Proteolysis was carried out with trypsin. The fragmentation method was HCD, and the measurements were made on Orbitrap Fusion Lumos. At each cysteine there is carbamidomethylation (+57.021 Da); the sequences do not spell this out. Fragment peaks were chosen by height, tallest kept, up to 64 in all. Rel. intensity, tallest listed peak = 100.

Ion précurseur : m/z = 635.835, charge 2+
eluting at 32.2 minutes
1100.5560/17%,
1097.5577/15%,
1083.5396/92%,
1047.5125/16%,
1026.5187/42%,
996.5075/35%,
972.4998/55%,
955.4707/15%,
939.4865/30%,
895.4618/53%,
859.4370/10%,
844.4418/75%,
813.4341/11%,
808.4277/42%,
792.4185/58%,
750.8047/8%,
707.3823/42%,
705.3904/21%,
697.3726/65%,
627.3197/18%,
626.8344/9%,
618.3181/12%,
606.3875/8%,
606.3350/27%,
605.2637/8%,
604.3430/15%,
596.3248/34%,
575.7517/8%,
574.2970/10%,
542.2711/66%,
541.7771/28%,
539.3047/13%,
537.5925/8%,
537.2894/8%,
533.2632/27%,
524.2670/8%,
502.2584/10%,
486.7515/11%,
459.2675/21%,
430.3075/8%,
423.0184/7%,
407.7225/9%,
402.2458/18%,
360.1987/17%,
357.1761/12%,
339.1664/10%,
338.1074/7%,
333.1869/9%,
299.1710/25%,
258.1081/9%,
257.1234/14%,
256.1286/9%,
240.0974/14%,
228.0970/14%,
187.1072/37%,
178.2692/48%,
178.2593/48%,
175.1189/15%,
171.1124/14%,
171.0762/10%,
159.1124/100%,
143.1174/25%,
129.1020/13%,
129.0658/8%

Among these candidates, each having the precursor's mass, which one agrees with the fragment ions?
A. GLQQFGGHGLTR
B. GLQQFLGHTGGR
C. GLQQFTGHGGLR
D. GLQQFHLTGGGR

Answer: C

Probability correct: 0.99
Ion assignments: a2 at 143.12; b2 at 171.11; y1 at 175.12; b3 at 299.17; y4 at 402.25; y9(2+) at 486.75; y5 at 539.30; y10-H2O(2+) at 541.78; y10-NH3(2+) at 542.27; b5 at 574.30; y6 at 596.32; precursor-H2O(2+) at 626.83; precursor-NH3(2+) at 627.32; y7 at 697.37; y8 at 844.44; y9-NH3 at 955.47; y9 at 972.50; y10-NH3 at 1083.54; y10 at 1100.56
Likely also present: SVSTSTTFVQGR, charge 2, m/z 635.32; its peaks: b2 at 187.11; y3 at 360.20; y4 at 459.27; y5 at 606.34; y6 at 707.38; y7 at 808.43; y8 at 895.46; y9 at 996.51